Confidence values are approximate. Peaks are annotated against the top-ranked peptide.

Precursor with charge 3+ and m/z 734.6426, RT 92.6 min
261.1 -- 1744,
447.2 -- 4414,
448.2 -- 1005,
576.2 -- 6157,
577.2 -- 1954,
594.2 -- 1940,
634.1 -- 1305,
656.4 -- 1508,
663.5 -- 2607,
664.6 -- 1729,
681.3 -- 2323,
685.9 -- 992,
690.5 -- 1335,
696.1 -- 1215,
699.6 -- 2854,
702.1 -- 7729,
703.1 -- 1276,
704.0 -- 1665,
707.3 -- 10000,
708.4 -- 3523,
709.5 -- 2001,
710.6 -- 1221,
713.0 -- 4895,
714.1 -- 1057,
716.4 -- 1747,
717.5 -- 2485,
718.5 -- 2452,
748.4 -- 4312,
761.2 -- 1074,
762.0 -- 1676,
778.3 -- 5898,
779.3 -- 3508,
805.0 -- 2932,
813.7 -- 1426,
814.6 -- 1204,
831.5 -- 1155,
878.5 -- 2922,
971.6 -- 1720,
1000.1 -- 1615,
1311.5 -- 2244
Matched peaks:
mz,ion
261.1,y3
447.2,y4
707.3,y6
778.3,y7
634.1,y11++
594.2,b5
681.3,b6
1311.5,b12
656.4,b12++
713.0,b13++
748.4,b14++
813.7,b15++
878.5,b16++
971.6,b17++
1000.1,b18++
704.0,b13-H2O++
699.6,b14-H3PO4++
576.2,y5 or b5-H2O
805.0,y15++ or b15-H2O++
702.1,p-H3PO4+++
448.2,y4 isotope
708.4,y6 isotope
779.3,y7 isotope
Rank 1: S[+79.9663]PESLSSPAMEDLAMEWGGK (confidence 0.80); alternatively SPES[+79.9663]LSSPAMEDLAMEWGGK (confidence 0.15)
The fragments leave the site open.
Species: Mus musculus | Precursor neutral mass: 2200.906 Da

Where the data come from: The sample analysed here came from Mus musculus. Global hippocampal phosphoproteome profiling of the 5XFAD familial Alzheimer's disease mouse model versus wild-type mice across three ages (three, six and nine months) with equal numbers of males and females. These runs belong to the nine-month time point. Recorded for this sample: material: hippocampus; time: 9 months of age; extract: TiO2-enriched phosphopeptides. The sample was digested using trypsin. Instrument and fragmentation method: LTQ Orbitrap Elite, CID. MS2 resolution: low (0.5 m/z tolerance).